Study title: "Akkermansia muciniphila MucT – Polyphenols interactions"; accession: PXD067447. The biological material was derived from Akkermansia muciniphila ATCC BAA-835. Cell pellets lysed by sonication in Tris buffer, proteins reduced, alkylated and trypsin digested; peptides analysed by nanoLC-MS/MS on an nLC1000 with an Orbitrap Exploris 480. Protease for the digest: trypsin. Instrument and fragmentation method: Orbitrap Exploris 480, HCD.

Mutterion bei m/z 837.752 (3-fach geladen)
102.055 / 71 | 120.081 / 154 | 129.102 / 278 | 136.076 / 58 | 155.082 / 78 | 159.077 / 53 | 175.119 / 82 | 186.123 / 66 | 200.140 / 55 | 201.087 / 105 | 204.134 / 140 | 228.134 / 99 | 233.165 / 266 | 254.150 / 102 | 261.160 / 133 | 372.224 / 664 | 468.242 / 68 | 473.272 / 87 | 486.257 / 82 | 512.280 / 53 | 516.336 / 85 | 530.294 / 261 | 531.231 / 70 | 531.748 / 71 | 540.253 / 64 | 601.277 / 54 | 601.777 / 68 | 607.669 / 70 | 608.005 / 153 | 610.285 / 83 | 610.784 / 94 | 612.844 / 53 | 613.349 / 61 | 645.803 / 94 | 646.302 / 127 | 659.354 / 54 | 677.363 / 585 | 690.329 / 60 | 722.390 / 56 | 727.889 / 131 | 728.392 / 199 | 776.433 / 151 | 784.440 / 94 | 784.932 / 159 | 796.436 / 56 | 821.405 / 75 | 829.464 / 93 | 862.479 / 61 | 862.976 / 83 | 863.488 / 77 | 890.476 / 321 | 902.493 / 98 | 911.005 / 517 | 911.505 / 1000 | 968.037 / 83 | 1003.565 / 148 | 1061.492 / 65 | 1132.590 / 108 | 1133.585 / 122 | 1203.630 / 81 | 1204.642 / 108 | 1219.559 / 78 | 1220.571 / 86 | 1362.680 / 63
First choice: FIGTSSLDGNSASAAEINVFGTPAGK [90%]
PTMs: none
Elemental formula: C109H171N29O39
Calculated mass: 2510.2289 Da
Bond coverage: 11 of 25
Taxon: Akkermansia muciniphila
Marked peaks: 372.224 (y4+), 677.363 (y7+), 890.476 (y9+), 129.102 (y1-H2O+), 233.165 (a2+), 530.294 (y6+), 120.081 (Imm-F), 776.433 (y8+), 1003.565 (y10+), 204.134 (y2+), 261.160 (b2+), 1204.642 (y12+ isotope), 228.134 (y5-H2O++), 473.272 (y5+), 1220.571 (b13-H2O+ isotope), 1203.630 (y12+), 1219.559 (b13-H2O+), 821.405 (b8+), 102.055 (Imm-E), 186.123 (y2-H2O+), 1061.492 (b11-H2O+), 659.354 (y7-H2O+), 512.280 (y6-H2O+)